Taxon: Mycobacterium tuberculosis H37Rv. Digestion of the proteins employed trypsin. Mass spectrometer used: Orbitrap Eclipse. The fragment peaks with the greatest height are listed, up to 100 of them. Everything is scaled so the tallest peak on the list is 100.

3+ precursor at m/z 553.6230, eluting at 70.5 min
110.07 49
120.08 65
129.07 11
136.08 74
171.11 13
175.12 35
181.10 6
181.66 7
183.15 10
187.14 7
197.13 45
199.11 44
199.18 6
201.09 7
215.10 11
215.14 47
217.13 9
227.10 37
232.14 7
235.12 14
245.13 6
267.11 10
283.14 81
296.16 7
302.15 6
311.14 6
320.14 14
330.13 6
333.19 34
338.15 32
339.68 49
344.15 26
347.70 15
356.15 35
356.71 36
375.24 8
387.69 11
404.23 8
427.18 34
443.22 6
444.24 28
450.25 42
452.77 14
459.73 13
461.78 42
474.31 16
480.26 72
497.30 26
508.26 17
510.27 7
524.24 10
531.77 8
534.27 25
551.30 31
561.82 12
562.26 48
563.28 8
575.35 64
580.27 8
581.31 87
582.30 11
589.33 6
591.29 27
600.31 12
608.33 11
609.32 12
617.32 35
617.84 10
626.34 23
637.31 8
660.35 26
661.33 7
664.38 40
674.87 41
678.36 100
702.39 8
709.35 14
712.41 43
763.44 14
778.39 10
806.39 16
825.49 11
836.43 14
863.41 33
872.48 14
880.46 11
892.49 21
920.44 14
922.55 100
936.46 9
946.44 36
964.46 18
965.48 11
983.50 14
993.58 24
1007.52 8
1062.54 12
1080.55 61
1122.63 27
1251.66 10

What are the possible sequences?
1. FYPEEAPIHTVTVR [99%]

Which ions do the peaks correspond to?
immonium H	110.07
immonium F	120.08
immonium Y	136.08
y(1)	175.12
a(2)	283.14
b(2)	311.14
internal EEA	330.13
y(6)-H2O^2	347.70
internal PEE	356.15
y(6)^2	356.71
internal PEEA	427.18
y(12)^3	450.25
y(8)-H2O^2	452.77
y(8)^2	461.78
y(4)	474.31
y(9)^2	497.30
internal PEEAP	524.24
y(10)^2	561.82
y(5)	575.35
y(11)^2	626.34
y(12)^2	674.87
y(6)	712.41
y(7)	825.49
y(8)	922.55
y(9)	993.58
y(10)	1122.63
y(11)	1251.66